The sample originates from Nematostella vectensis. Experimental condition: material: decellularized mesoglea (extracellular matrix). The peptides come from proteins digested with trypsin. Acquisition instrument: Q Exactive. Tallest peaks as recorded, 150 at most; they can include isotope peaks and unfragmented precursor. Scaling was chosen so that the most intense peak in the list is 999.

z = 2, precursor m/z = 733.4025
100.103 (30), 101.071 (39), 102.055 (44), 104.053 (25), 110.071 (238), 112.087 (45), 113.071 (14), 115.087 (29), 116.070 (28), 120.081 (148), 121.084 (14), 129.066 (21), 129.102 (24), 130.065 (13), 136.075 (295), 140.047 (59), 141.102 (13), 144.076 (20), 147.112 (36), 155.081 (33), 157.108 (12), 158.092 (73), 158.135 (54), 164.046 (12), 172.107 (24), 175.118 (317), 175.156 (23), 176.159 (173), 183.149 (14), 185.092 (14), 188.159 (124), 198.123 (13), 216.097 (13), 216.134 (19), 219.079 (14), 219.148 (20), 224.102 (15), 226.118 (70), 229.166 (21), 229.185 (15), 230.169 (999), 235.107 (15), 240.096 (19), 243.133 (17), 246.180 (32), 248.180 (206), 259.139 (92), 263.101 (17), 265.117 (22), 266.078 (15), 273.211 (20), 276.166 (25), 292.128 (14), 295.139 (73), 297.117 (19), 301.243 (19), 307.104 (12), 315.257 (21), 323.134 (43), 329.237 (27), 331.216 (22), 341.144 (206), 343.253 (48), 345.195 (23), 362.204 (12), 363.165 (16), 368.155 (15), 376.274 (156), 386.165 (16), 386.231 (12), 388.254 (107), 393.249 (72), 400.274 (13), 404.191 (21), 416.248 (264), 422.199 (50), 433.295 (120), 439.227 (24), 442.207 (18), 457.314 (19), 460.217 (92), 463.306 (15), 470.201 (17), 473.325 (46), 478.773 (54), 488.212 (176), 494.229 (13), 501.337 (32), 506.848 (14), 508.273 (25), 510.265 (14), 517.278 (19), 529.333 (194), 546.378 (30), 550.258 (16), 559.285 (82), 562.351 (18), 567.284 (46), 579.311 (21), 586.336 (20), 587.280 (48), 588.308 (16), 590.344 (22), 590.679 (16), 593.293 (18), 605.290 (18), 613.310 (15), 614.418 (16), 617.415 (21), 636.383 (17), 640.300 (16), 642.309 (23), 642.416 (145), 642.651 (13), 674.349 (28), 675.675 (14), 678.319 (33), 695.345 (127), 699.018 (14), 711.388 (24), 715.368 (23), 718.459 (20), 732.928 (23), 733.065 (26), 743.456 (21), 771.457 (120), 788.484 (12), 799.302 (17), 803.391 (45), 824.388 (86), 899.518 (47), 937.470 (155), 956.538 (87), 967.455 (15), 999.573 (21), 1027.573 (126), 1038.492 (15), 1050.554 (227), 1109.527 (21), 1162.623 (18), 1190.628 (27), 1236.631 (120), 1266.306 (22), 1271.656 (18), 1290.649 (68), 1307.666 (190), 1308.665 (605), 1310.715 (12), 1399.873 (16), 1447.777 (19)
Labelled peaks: y1+ +R 175.118, y2+ +T 276.166, y3+ +Y 439.227, y4+ +A 510.265, y5+ +G 567.284, y6+ +Q 695.345, y7+ +E 824.388, y8+ +I 937.470, y9+ +L 1050.554, b1+ +[+229.1629]-W 416.248, b2+ +L 529.333, b3+ +I 642.416, b4+ +E 771.457, b5+ +Q 899.518, b6+ +G 956.538, b7+ +A 1027.573, b8+ +Y 1190.628, y1-H2O+ 157.108, y1-NH3+ 158.092, y2-NH3+ 259.139, y3-NH3+ 422.199, y5-NH3+ 550.258, y6-NH3+ 678.319, a1+ 388.254, a2+ 501.337, a3+ 614.418, a7+ 999.573, internal-GAY 292.128, internal-EQGA 386.165, imm Q 101.071, imm E 102.055, imm R-NH3 112.087, imm Y 136.075, cleaved tag 230.169
Peptide matches: {"[+229.1629]-WLIEQGAYTR": "99%"}
Error: -1.6 ppm | Intensity explained: 44% | Bonds covered: 9 of 9 | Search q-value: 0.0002 | Protein: Uncharacterized protein (NEMVEDRAFT_v1g197490, A7RI76) | Neutral mass: 1464.790 Da